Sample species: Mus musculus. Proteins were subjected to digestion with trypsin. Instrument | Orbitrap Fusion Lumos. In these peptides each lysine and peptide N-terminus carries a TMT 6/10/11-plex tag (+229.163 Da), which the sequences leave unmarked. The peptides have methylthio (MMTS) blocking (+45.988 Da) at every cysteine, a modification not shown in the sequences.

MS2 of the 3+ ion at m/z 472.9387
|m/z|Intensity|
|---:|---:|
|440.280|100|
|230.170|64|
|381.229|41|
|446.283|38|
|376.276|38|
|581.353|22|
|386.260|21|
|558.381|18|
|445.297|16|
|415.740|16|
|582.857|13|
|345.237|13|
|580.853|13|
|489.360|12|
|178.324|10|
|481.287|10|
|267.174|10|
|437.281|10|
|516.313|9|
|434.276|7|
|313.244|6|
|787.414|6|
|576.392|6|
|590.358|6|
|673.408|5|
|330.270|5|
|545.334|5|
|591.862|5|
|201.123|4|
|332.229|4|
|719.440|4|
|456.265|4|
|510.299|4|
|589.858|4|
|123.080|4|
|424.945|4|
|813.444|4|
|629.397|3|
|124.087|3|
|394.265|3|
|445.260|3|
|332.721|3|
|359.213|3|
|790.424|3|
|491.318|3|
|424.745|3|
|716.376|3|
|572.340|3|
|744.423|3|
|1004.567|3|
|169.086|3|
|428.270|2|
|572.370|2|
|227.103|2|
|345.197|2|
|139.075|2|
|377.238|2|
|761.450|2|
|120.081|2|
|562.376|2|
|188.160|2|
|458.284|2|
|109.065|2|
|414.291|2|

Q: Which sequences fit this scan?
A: FRLDS[Phospho]LK
Confidence: confident

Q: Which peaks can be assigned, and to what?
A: 120.081 is Imm-F | 230.170 is whole tag | 267.174 is b2^2 | 376.276 is y1 | 377.238 is b1 | 381.229 is b4^2 | 415.740 is b5-98^2 | 440.280 is prec-98^3 | 489.360 is y2 | 516.313 is b2-17 | 558.381 is y3-98 | 629.397 is b3-17 | 673.408 is y4-98 | 744.423 is b4-17 | 761.450 is b4